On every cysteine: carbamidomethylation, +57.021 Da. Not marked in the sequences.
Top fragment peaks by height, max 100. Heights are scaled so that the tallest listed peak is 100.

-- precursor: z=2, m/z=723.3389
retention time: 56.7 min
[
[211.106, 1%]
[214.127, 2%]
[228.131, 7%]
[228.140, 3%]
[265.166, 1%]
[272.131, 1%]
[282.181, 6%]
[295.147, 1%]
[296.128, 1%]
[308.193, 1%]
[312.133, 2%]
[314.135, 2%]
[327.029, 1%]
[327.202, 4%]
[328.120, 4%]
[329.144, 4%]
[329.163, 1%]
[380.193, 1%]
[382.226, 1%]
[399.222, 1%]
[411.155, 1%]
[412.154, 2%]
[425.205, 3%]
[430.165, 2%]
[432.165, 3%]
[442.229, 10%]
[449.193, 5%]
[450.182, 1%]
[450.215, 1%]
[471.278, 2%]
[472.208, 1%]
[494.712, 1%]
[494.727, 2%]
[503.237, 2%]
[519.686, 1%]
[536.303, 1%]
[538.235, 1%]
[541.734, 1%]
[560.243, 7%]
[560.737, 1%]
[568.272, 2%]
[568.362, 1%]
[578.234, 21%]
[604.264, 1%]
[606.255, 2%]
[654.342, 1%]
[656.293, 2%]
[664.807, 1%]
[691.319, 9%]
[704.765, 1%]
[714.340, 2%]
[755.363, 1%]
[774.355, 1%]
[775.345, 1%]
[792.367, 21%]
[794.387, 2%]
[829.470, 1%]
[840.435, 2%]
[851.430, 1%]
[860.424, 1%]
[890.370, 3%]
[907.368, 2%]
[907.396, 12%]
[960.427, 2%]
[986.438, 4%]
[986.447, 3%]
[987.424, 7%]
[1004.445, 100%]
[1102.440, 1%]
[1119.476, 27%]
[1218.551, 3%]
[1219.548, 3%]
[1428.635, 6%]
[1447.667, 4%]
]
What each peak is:
- y3 +CNR, 449.19
- y4 +E, 578.23
- y5 +I, 691.32
- y6 +T, 792.37
- y7 +D, 907.40
- y8 +P, 1004.45
- y9 +D, 1119.48
- y9^2, 560.24
- y10 +V, 1218.55
- b2 +LN, 228.13
- b3 +V, 327.20
- b4 +D, 442.23
- b7 +PDT, 755.36
- y2-17, 272.13
- y3-17, 432.17
- y6-18, 774.36
- y6-17, 775.35
- y7-17, 890.37
- y8-18, 986.44
- y8-17, 987.42
- y9-17, 1102.44
- b2-17, 211.11
- b4-17, 425.21
- precursor-18^2, 714.34
- internal PDT, 314.14
- internal NVD, 329.14
- y10+i, 1219.55
Peptide: LNVDPDTIECNR
Conf.: very strong
PTMs: only the fixed ones; Elemental formula: C58H96N18O23S; Theoretical neutral mass: 1444.6616 Da; Mass error: +1.1 ppm; Bonds covered: 8 of 11; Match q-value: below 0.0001; Organism: Schizosaccharomyces pombe; Precursor neutral mass: 1444.663 Da

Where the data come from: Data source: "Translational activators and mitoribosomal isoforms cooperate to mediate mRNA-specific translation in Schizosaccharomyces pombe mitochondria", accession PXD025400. The biological source of the sample is Schizosaccharomyces pombe 927. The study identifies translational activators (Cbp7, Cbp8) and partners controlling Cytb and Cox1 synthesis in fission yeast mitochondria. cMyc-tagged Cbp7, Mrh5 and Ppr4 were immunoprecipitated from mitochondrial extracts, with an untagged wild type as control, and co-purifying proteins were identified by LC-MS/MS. Recorded for this sample: material: mitochondria; extract: anti-cMyc immunoprecipitate. The peptides result from digestion with trypsin. Instrument | timsTOF Pro.